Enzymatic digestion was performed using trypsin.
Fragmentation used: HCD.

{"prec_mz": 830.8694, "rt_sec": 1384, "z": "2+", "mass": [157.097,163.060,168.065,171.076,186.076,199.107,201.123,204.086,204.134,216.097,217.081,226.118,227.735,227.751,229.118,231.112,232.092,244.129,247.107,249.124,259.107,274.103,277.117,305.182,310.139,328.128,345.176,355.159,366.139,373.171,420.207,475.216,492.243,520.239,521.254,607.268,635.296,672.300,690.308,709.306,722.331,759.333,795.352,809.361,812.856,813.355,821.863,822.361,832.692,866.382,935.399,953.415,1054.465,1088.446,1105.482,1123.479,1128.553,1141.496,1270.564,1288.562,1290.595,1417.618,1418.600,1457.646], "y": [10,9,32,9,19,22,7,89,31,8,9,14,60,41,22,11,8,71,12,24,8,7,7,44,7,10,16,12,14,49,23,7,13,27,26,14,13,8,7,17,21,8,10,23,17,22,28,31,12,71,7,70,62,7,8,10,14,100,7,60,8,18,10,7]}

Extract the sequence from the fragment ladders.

Precursor (2+) at m/z 830.8694: neutral mass 1659.724 Da.

y ladder (C-terminus first), start = water + proton (19.018):
y2 204.134: +185.116 = perhaps G + K (order unknown)
y3 305.182: +101.048 = T
y4 420.207: +115.025 = D
y5 521.254: +101.047 = T
y6 635.296: +114.042 = N
y7 722.331: +87.035 = S
y8 809.361: +87.030 = S
y9 866.382: +57.021 = G
y10 953.415: +87.033 = S
y11 1054.465: +101.050 = T
y12 1141.496: +87.031 = S
y13 1288.562: +147.066 = F
Subtract the last y ion from the whole peptide (MH+): 372.17 = a mass that would fit W + W

b ladder, read from the N-terminal end, beginning with a proton (1.007):
b ion 244.129: +243.122 = perhaps D + K, or R + S (order unknown)
b ion 373.171: +129.042 = E
b ion 520.239: +147.068 = F
b ion 607.268: +87.029 = S
b ion 795.352: +188.084 = perhaps S + T (order unknown)

From these steps alone: {243.122}EFSTSGSSNTDT{185.116}.

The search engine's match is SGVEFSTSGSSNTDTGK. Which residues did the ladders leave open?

243.122 Da is SGV, whose residues add up to 243.122.
185.116 Da is GK, whose residues add up to 185.116.
Peptide mass: 1659.722 Da (calculated).

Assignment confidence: 99%
Peak annotations: 157.097: int(GV) | 201.123: int(VE-CO) | 204.134: y(2) | 216.097: int(NT) | 217.081: int(TD) | 226.118: b(3)-H2O | 229.118: int(VE) | 232.092: int(SGS) | 244.129: b(3) | 249.124: int(EF-CO) | 259.107: int(EF-H2O) | 274.103: int(DTG) | 277.117: int(EF) | 305.182: y(3) | 345.176: a(4) | 355.159: b(4)-H2O | 373.171: b(4) | 420.207: y(4) | 492.243: a(5) | 520.239: b(5) | 521.254: y(5) | 607.268: b(6) | 635.296: y(6) | 690.308: b(7)-H2O | 709.306: y(14)++ | 722.331: y(7) | 795.352: b(8) | 809.361: y(8) | 821.863: precursor-H2O++ | 822.361: precursor-NH3++ | 866.382: y(9) | 935.399: y(10)-H2O | 953.415: y(10) | 1054.465: y(11) | 1123.479: y(12)-H2O | 1141.496: y(12) | 1270.564: y(13)-H2O | 1288.562: y(13)